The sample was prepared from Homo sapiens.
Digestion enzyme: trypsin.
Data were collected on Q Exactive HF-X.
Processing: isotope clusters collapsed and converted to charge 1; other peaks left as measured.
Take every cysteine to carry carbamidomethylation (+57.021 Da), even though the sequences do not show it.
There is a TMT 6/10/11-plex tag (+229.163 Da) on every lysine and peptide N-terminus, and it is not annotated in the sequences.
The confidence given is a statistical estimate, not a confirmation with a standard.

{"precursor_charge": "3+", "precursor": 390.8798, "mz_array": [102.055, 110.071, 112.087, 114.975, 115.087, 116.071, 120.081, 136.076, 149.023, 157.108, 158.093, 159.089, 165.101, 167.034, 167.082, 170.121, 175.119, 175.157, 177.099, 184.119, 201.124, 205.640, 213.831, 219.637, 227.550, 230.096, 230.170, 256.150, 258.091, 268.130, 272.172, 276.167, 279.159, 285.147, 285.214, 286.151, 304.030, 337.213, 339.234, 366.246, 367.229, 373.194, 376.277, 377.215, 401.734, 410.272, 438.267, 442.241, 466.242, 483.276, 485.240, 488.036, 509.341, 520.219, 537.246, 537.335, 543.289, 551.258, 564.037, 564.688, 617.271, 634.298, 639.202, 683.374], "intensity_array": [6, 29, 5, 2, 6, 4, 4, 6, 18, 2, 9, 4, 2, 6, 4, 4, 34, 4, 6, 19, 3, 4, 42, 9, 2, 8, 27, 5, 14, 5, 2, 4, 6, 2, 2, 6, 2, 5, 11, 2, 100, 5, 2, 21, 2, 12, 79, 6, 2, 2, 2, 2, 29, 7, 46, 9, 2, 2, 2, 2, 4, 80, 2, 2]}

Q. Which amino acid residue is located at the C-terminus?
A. R, that is, arginine.

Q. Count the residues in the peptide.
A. Residues: 8.

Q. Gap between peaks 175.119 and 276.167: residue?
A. The gap comes to 101.048. The residue that fits is threonine (T), residue mass 101.048.

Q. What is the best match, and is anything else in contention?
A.
1) HAVPCTTR (high, 99%)

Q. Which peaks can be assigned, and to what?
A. b1+ = 367.229 | y5+ = 634.298 | b2+ = 438.267 | y4+ = 537.246 | y1+ = 175.119 | a3+ = 509.341 | Imm-H = 110.071 | whole tag = 230.170 | y3+ = 377.215 | b1++ = 184.119 | int. PC = 258.091 | a2+ = 410.272 | a1+ = 339.234 | b3+ = 537.335 | b2++ = 219.637 | y1-NH3+ = 158.093 | int. PC-CO = 230.096 | y4-NH3+ = 520.219 | Imm-R-NH3 = 112.087 | y2+ = 276.167 | y5-NH3+ = 617.271 | y1-H2O+ = 157.108

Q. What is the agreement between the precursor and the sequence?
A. The theoretical m/z is 390.8799, which gives an error of -0.2 ppm.

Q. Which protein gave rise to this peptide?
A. Membrane-associated guanylate kinase, WW and PDZ domain-containing protein 1 (MAGI1, Q96QZ7), residues 140 to 147.